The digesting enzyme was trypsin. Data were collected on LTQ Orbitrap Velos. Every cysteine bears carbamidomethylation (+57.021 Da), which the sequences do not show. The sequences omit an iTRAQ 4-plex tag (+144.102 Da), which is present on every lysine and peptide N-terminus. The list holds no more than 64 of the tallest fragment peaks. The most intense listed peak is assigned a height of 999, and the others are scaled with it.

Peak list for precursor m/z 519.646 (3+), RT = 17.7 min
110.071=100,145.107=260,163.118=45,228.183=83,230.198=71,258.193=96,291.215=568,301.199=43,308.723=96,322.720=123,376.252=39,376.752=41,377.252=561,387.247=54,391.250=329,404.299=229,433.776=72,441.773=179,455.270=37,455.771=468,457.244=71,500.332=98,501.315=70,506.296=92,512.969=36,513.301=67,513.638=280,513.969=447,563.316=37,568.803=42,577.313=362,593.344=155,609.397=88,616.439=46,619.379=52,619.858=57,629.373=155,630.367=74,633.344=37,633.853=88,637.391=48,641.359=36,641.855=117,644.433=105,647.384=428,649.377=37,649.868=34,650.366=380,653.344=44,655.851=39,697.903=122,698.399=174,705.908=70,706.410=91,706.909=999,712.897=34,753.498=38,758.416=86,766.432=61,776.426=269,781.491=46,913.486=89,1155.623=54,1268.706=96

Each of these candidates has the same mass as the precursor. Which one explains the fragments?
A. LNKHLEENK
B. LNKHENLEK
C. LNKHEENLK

Answer: C
For the b and y ions, the match counts are 12 for A, 14 for B and 16 for C.

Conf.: secure, 99%
Fragment assignments: 291.215 y1, 404.299 y2, 647.384 y4, 776.426 y5, 913.486 y6, 457.244 y6^2, 593.344 y7^2, 650.366 y8^2, 258.193 b1, 644.433 b3, 322.720 b3^2, 781.491 b4, 391.250 b4^2, 455.771 b5^2, 577.313 b7^2, 633.853 b8^2, 500.332 y3-H2O, 501.315 y3-NH3, 629.373 y4-H2O, 758.416 y5-H2O, 641.359 y8-H2O^2, 641.855 y8-NH3^2, 568.803 b7-NH3^2, 230.198 a1, 616.439 a3, 753.498 a4, 513.638 precursor-H2O^3, 513.969 precursor-NH3^3, 387.247 int(NK), 653.344 int(NKHE), 110.071 Imm-H, 145.107 whole tag, 630.367 y4-H2O isotope